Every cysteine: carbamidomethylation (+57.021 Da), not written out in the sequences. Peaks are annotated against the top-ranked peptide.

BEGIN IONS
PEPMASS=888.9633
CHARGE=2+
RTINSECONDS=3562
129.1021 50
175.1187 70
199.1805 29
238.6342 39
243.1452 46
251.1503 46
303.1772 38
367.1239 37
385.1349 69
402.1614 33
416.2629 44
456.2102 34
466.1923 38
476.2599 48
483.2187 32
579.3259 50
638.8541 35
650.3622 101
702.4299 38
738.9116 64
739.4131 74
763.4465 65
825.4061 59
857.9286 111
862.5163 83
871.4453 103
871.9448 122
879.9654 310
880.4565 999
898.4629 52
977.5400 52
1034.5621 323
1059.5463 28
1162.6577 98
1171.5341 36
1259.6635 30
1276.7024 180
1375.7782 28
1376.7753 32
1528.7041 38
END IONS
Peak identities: 175.1187 is y1 +R, 303.1772 is y2 +Q, 416.2629 is y3 +I, 579.3259 is y4 +Y, 650.3622 is y5 +A, 763.4465 is y6 +I, 862.5163 is y7 +V, 977.5400 is y8 +D, 1034.5621 is y9 +G, 1162.6577 is y10 +K, 1276.7024 is y11 +N, 638.8541 is y11^2+, 1375.7782 is y12 +V, 738.9116 is y13^2+ +T, 402.1614 is b4, 1259.6635 is y11-NH3, 385.1349 is b4-NH3, 483.2187 is b5-H2O, 879.9654 is parent-H2O^2+, 880.4565 is parent-NH3^2+, 243.1452 is int(NK), 739.4131 is y13^2+ 13C, 1376.7753 is y12 13C
Top hit: QGDTVNKGDVIAYIQR
Match confidence: 99%
Modified residues: none
Chemical formula: C76H125N23O26
Mass error: -2.6 ppm
Bonds covered: 13 of 15
Precursor neutral mass: 1775.912 Da

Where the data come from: Cleaved with trypsin. Fragmentation by HCD; spectra measured on Orbitrap Exploris 480.